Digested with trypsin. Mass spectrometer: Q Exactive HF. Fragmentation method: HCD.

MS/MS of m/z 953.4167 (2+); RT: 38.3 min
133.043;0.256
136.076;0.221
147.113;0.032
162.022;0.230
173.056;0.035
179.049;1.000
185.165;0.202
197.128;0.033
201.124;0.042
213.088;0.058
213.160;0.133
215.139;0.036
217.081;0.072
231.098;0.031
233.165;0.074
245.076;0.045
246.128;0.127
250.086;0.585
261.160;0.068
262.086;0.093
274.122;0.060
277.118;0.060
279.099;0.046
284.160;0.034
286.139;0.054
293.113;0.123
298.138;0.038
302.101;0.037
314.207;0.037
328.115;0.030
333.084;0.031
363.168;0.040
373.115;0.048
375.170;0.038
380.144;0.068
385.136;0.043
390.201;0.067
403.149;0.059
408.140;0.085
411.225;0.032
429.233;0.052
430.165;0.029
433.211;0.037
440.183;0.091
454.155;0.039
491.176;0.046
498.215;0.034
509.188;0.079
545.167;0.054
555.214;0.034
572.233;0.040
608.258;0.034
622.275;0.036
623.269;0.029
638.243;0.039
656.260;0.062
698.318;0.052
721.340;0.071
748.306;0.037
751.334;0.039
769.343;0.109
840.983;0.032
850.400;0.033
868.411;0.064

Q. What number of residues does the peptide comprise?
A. 16 residues.

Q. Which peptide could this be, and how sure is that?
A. LVTDYEFLGDETC(+57.02)IAC(+57.02) (almost certain, 99%)

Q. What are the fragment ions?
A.
133.043,immonium C(cam)
136.076,immonium Y
173.056,int. GD
179.049,y1
185.165,a2
201.124,int. VT
213.088,int. ET-H2O
213.160,b2
217.081,int. TD
231.098,int. ET
233.165,int. FL-CO
245.076,int. DE
246.128,int. C(+57.02)I-CO
250.086,y2
261.160,int. FL
262.086,int. TC(+57.02)
274.122,int. C(+57.02)I
277.118,int. EF
279.099,int. DY
286.139,int. LGD
293.113,int. YE
302.101,int. GDE
314.207,b3
363.168,y3
375.170,int. TC(+57.02)I
380.144,int. TDY
390.201,int. EFL
403.149,int. GDET
408.140,int. DYE
411.225,b4-H2O
429.233,b4
433.211,int. FLGD
440.183,int. YEF
509.188,int. TDYE
721.340,b6
850.400,b7-H2O
868.411,b7

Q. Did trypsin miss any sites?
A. No missed sites.